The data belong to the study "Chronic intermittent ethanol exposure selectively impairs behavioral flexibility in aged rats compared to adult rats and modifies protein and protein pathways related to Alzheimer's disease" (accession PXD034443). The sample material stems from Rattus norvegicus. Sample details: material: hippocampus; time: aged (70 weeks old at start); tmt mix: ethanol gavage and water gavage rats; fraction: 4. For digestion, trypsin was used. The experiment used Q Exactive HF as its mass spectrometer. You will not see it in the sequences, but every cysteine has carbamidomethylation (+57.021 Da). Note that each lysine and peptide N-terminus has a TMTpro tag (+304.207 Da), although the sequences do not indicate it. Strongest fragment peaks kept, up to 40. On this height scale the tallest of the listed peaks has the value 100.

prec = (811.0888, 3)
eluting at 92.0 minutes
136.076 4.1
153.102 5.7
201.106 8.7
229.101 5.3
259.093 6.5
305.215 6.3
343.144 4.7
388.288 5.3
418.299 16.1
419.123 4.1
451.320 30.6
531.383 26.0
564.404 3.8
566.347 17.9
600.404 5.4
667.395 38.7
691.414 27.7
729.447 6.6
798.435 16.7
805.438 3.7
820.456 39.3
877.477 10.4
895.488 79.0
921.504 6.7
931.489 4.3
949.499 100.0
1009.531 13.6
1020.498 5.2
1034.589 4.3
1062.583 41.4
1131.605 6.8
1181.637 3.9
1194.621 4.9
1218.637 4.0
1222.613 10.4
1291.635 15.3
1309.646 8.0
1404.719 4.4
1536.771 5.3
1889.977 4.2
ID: LLCEELCSLNPMTDK [99%]
PTMs: only the fixed ones; Calculated mass: 2430.2454 Da; Backbone bonds with an ion: 14 of 14; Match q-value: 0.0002; Source protein: DIS3-like exonuclease 2 (Dis3l2, A0A0G2K6W6)
Peaks accounted for: 949.499 b5; 895.488 y5; 1062.583 b6; 820.456 b4; 667.395 y3; 451.320 y1; 691.414 b3; 531.383 b2; 566.347 y2; 798.435 y4; 418.299 b1; 1291.635 b8-H2O; 1009.531 y6; 877.477 y5-H2O; 1222.613 b7; 201.106 PM-CO internal; 1309.646 b8; 921.504 a5; 259.093 EE internal; 305.215 tag ion; 229.101 PM internal; 1536.771 b10; 1194.621 a7; 343.144 NPM internal; 1404.719 b9-H2O; 931.489 b5-H2O; 1034.589 a6; 419.123 CEE internal